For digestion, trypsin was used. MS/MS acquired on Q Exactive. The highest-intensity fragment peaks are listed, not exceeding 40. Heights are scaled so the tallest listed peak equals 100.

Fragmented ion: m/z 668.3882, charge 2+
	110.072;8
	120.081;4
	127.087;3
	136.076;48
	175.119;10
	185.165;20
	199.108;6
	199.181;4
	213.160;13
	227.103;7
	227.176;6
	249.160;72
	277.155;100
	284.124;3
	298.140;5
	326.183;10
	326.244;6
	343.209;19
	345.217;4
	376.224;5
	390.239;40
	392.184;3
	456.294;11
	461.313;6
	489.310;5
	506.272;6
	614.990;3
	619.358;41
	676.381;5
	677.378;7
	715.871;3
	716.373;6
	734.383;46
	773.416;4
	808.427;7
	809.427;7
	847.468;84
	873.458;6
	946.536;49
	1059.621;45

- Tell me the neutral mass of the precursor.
  With 1.00728 as the proton mass, (m/z − 1.00728) × 2 = 1334.762 Da.

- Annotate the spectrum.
  136.076 [Imm-Y] | 175.119 [y1] | 185.165 [internal LV-CO] | 199.181 [internal LL-CO] | 213.160 [internal LV] | 227.176 [internal LL] | 249.160 [a2] | 277.155 [b2] | 326.183 [y3-NH3] | 326.244 [internal LLV] | 343.209 [y3] | 390.239 [b3] | 392.184 [internal LDY] | 456.294 [y4] | 461.313 [a4] | 489.310 [b4] | 619.358 [y5] | 716.373 [y6-H2O] | 734.383 [y6] | 847.468 [y7] | 946.536 [y8] | 1059.621 [y9]

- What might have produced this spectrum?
  YLLVLDYLPAR
Probability: 0.99

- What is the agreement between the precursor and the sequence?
  Computed m/z 668.3872, giving +1.5 ppm error.

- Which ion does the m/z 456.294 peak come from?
  m/z 456.294 represents y4, namely the last 4 residues (LPAR), charge 1+.

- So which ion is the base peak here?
  Identity of m/z 277.155: b2 - the first 2 residues (YL), charge 1+.

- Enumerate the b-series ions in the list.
  b2, b3 and b4.